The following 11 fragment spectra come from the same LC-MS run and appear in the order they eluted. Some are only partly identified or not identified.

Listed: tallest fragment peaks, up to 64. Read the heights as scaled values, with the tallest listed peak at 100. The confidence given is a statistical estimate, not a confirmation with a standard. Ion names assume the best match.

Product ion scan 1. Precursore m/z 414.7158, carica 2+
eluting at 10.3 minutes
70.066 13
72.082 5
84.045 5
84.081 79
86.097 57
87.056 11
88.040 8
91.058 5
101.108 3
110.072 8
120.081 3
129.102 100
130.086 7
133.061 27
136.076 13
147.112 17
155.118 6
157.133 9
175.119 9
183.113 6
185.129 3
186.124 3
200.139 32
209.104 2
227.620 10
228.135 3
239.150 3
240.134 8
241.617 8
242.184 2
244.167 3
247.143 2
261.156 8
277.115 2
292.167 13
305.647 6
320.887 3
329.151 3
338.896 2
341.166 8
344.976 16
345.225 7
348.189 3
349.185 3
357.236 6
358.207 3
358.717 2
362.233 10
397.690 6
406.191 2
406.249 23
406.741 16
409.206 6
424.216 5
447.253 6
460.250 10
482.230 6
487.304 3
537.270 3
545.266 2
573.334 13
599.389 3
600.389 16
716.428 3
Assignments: none made
Candidate: unidentified

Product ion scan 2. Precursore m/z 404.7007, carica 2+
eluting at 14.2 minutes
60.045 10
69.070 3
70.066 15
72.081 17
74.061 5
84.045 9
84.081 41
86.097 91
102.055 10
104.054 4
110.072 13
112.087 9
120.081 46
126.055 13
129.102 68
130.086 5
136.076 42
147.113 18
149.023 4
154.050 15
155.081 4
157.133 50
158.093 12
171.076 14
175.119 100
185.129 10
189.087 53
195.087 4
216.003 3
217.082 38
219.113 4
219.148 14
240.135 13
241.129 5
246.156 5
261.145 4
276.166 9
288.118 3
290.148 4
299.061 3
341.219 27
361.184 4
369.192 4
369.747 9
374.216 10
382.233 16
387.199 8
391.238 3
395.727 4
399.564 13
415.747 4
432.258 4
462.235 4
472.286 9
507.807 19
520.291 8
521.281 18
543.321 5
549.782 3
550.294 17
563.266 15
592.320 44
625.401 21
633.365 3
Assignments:
y1: 175.119
y2: 246.156
y3: 374.216
y4: 521.281
y4 2+: 261.145
y5: 592.320
y6 2+: 361.184
b2: 217.082
b3: 288.118
y1-NH3: 158.093
a1: 60.045
a2: 189.087
imm(E-H2O): 84.045
imm(E): 102.055
imm(R-NH3): 112.087
imm(F): 120.081
Candidate: SEAFQAR
Probability correct: 90%

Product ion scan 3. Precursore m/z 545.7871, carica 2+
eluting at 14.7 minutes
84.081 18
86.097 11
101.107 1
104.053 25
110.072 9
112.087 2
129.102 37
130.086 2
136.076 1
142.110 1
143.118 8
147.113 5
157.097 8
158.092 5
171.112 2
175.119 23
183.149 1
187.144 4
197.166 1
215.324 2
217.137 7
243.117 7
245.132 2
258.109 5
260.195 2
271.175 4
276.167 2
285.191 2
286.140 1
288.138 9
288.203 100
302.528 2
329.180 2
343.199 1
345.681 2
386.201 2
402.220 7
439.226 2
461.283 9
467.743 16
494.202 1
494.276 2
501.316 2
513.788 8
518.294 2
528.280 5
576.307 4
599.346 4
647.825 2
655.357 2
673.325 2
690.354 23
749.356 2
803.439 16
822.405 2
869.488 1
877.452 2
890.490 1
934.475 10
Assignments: none made
Candidate: no confident match

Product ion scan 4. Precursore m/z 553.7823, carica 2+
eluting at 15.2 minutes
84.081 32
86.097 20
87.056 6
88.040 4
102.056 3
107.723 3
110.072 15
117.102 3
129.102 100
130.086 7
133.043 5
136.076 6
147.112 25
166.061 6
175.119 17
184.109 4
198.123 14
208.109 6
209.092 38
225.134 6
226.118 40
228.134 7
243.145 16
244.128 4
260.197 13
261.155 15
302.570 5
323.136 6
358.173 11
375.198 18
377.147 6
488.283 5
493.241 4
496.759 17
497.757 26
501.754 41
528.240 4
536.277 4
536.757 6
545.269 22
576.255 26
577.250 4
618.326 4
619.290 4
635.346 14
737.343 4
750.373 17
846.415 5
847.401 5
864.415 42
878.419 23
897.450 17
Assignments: none made
Candidate: unidentified

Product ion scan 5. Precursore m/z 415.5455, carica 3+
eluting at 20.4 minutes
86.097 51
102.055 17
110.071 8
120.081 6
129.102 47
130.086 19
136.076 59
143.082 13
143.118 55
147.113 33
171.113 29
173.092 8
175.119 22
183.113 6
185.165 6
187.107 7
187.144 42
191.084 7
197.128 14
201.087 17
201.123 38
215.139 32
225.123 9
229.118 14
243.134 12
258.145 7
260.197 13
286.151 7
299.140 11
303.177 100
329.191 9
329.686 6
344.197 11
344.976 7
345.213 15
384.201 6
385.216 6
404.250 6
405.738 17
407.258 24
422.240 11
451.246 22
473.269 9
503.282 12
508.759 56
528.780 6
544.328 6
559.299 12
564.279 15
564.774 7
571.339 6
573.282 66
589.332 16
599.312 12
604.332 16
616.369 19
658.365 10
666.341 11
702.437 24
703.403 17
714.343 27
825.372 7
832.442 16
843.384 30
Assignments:
y1: 175.119
y2: 303.177
y5 2+: 344.197
y7 2+: 451.246
y8 2+: 508.759
y9 2+: 573.282
b2: 229.118
b6: 714.343
y2-NH3: 286.151
y9-H2O 2+: 564.279
a2: 201.123
internal-DRL: 385.216
imm(L/I): 86.097
imm(E): 102.055
Candidate: VEDVDRLDQR
Probability correct: 95%

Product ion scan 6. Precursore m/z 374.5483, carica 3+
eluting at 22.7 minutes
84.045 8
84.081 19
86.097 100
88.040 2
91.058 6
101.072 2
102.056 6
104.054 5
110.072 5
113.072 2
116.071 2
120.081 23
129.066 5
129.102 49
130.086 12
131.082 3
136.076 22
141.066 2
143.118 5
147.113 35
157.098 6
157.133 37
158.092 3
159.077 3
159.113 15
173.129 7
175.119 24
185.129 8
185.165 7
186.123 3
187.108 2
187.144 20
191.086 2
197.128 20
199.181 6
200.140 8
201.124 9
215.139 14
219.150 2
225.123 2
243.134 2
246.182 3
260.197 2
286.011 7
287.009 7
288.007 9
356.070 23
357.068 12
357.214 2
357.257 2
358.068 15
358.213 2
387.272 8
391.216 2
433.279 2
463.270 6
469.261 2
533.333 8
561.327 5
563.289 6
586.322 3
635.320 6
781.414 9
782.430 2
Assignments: none made
Candidate: not identified

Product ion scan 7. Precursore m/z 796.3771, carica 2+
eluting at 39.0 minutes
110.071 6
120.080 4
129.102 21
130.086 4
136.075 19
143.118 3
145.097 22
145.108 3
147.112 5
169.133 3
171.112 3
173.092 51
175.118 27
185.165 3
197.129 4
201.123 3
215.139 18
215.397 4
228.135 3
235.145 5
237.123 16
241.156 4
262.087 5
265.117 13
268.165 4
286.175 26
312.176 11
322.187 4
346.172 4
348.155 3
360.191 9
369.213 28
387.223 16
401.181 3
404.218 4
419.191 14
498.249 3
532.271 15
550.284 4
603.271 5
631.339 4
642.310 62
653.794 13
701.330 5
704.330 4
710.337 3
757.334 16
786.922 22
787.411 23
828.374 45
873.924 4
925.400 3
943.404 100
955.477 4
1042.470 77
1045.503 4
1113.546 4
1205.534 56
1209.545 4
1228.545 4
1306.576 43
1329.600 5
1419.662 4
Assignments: none made
Candidate: unassigned

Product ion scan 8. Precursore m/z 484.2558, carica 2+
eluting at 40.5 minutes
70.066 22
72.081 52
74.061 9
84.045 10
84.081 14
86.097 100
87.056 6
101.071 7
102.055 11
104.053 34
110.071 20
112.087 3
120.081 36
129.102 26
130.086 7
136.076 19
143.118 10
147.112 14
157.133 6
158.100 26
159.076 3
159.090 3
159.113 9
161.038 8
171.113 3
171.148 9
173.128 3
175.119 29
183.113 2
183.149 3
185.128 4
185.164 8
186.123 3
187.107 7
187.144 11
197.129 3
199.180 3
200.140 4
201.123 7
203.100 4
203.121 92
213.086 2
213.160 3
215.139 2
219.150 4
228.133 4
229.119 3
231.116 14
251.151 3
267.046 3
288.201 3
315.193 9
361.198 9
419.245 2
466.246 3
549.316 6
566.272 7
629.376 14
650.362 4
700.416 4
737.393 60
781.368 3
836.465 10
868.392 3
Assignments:
y1: 175.119
y4: 549.316
y5: 650.362
y6: 737.393
y7: 836.465
b2: 231.116
a2: 203.121
internal-VS-CO: 159.113
internal-VS: 187.107
internal-NL-CO: 200.140
internal-NL: 228.133
imm(V): 72.081
imm(T): 74.061
imm(L/I): 86.097
imm(N): 87.056
imm(M): 104.053
imm(R-NH3): 112.087
imm(F): 120.081
Candidate: MVSTNLFR
Probability correct: 75%

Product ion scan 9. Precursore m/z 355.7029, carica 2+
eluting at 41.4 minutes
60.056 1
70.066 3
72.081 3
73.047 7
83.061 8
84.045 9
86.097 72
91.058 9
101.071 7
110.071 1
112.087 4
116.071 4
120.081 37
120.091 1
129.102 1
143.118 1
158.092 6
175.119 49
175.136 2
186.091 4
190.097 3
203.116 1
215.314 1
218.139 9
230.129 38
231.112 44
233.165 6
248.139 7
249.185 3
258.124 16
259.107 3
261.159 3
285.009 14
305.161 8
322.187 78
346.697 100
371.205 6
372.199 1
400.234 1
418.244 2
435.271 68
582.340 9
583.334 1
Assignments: none made
Candidate: no peptide assigned

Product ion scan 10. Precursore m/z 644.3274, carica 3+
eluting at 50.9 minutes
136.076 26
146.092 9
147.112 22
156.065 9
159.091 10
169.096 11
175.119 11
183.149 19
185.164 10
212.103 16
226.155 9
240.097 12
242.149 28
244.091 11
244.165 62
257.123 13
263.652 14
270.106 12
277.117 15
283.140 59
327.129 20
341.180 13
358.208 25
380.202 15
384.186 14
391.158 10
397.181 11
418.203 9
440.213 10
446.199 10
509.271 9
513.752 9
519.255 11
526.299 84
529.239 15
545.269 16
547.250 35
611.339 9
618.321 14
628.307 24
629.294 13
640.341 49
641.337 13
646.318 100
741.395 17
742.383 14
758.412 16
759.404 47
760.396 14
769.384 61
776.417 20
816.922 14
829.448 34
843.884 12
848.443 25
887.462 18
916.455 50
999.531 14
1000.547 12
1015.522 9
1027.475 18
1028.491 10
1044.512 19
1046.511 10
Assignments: none made
Candidate: unassigned

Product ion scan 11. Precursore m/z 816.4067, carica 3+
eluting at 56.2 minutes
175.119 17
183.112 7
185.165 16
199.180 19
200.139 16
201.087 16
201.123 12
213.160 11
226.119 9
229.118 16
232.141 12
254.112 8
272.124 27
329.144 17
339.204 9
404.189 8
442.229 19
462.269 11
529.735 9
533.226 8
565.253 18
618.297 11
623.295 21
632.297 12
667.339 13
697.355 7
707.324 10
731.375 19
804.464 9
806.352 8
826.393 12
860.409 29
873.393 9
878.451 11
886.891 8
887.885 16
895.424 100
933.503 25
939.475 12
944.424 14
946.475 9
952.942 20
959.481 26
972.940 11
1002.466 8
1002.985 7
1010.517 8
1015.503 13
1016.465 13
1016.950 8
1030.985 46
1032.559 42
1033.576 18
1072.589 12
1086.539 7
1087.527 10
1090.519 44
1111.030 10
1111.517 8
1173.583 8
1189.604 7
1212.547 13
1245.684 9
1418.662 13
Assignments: none made
Candidate: unknown

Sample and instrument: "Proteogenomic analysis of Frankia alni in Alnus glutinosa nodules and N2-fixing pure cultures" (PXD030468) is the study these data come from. Proteogenomic comparison of the nitrogen-fixing actinobacterium Frankia alni in symbiosis (Alnus glutinosa root nodules, 21 days after inoculation) with nitrogen-replete pure cultures grown on propionate and ammonium. Proteins were quantified by spectral counting to find those more or less abundant in nodules. Pellets lysed in LDS buffer with bead-beating, short SDS-PAGE, single-band in-gel reduction, iodoacetamide alkylation and trypsin digestion. NanoLC C18 60 min gradient on a Q Exactive HF, Top20 data-dependent acquisition, spectral counting. Recorded for this sample: organism: Frankia alni; strain: ACN14a. Peptides were generated by digestion with trypsin. Analysis was carried out on Q Exactive HF.